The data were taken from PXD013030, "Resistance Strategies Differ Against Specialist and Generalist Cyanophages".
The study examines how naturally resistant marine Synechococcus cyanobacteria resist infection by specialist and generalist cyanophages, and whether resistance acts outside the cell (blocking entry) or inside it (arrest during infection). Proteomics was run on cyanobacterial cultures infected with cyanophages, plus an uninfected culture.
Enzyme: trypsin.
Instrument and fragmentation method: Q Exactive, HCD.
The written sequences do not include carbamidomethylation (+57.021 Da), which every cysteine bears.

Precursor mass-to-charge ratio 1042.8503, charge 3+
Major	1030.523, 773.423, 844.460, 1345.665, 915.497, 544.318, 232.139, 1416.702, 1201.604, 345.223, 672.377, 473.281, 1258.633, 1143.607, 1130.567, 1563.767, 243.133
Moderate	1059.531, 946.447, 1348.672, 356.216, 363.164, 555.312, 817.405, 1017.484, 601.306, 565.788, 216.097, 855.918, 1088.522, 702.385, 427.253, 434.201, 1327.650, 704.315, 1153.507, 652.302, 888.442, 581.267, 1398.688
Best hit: LELAQFDELAAFSQFASDLDAATQAQLGR
Posterior probability: 99%
Modified residues: none; Chemical formula: C138H212N36O47; Monoisotopic mass: 3125.5306 Da; Error: -0.5 ppm; Precursor neutral mass: 3125.529 Da
Assigned peaks: 216.10 (int. SQ) | 232.14 (y2) | 243.13 (b2) | 345.22 (y3) | 356.22 (b3) | 363.16 (int. FSQ) | 427.25 (b4) | 434.20 (int. AFSQ) | 473.28 (y4) | 544.32 (y5) | 555.31 (b5) | 672.38 (y6) | 702.39 (b6) | 773.42 (y7) | 817.41 (b7) | 844.46 (y8) | 915.50 (y9) | 946.45 (b8) | 1030.52 (y10) | 1059.53 (b9) | 1130.57 (b10) | 1143.61 (y11) | 1201.60 (b11) | 1258.63 (y12) | 1327.65 (y13-H2O) | 1345.67 (y13) | 1348.67 (b12) | 1398.69 (y14-H2O) | 1416.70 (y14) | 1563.77 (b14)